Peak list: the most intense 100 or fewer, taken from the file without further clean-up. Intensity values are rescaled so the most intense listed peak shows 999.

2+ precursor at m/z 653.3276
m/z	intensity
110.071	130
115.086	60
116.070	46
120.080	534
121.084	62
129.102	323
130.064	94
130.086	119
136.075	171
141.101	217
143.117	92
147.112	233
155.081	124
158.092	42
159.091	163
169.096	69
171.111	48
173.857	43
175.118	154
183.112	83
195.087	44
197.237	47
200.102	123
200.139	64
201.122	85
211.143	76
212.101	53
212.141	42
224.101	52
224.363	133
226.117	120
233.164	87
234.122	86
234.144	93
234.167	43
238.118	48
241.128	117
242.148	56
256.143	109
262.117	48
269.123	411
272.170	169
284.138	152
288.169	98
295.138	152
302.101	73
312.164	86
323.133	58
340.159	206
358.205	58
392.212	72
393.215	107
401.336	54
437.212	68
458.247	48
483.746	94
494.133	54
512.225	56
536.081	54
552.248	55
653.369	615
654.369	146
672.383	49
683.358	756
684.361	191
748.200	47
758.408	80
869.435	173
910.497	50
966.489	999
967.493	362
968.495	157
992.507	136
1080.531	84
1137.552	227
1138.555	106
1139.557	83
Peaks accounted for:
- 966.489: y7
- 683.358: y5
- 269.123: PGN internal
- 967.493: y7 13C
- 1137.552: y9
- 141.101: a2
- 340.159: b4
- 684.361: y5 13C
- 869.435: y6
- 272.170: y2
- 159.091: immonium W
- 968.495: y7 13C2
- 175.118: y1
- 284.138: PW internal
- 155.081: PG internal
- 226.117: b3
- 256.143: PW-CO internal
- 1138.555: y9 13C
- 483.746: y7^2
- 312.164: a4
- 1080.531: y8
- 1139.557: y9 13C2
- 169.096: b2
- 437.212: b5
- 323.133: b4-NH3
- 212.101: NP internal
- 458.247: y3
- 158.092: y1-NH3
Top hit: APGNPWPQWPR
Reliability: secure, 99%
Mods: none | Elemental formula: C62H84N18O14 | Calculated monoisotopic mass: 1304.6414 Da | Mass error: -0.6 ppm | Bond coverage: 8 of 10 | Observed mass: 1304.641 Da | Order not fixed by the main ion series: A1-P2, P7-Q8

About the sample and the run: Sample conditions: organism: Arabidopsis thaliana; strain: Col-0; material: purified chloroplasts from rosette leaves; time: about 9 weeks after sowing; medium: potting mix, short day (10 h light); extract: PreOmics iST lysis, S-trap tryptic digest. The protease used was trypsin. For these measurements the instrument was Q Exactive HF and fragmentation was done by HCD.